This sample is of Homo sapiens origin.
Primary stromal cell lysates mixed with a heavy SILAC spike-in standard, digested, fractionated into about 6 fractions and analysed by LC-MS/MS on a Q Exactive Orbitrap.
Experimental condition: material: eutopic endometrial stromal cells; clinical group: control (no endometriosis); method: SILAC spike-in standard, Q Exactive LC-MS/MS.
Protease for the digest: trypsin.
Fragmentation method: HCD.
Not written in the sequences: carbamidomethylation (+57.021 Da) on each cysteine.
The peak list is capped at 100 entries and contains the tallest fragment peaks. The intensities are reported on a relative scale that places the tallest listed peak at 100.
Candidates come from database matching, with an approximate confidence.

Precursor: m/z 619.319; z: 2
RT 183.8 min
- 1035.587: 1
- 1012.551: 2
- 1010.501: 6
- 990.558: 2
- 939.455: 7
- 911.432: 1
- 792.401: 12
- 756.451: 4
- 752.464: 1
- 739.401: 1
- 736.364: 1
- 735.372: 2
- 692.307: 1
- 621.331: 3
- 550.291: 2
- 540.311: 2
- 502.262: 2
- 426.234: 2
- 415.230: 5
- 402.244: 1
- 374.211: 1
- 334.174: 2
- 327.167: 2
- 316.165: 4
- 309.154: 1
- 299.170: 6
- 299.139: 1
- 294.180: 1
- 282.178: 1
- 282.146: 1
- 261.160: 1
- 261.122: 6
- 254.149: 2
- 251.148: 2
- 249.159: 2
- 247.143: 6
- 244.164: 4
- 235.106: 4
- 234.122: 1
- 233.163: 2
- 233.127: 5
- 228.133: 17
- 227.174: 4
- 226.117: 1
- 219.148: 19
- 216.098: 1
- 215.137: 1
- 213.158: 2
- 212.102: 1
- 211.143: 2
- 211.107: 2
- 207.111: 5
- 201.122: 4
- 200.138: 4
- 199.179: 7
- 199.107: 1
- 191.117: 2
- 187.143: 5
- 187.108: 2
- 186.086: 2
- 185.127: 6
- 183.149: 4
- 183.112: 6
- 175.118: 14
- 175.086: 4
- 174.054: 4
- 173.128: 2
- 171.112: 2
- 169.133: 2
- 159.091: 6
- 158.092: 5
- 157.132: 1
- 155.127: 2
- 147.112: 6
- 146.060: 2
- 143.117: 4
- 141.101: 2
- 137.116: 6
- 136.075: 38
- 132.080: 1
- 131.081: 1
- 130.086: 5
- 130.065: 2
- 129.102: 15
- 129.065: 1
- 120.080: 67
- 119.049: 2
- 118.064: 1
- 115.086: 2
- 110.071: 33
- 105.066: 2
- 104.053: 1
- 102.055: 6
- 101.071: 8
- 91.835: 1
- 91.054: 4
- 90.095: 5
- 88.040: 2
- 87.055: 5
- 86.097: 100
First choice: LNAFGNAFLN[+0.9840]R
Conf.: fairly confident
PTMs: deamidation on N10 | Molecular formula: C56H84N16O16 | Monoisotopic mass: 1236.6251 Da | Bonds covered: 7 of 10 | Order not fixed by the main ion series: L1-N2, F8-N10
Fragment annotation: immonium L/I (86.097) | immonium N (87.055) | immonium F (120.080) | y1-NH3 (158.092) | y1 (175.118) | int(NA) (186.086) | a2 (200.138) | b2-NH3 (211.107) | b2 (228.133) | int(FL-CO) (233.163) | int(FL) (261.160) | b3-NH3 (282.146) | b3 (299.170) | y4 (550.291) | y5 (621.331) | y6 (735.372) | y7 (792.401) | y8 (939.455) | y9 (1010.501)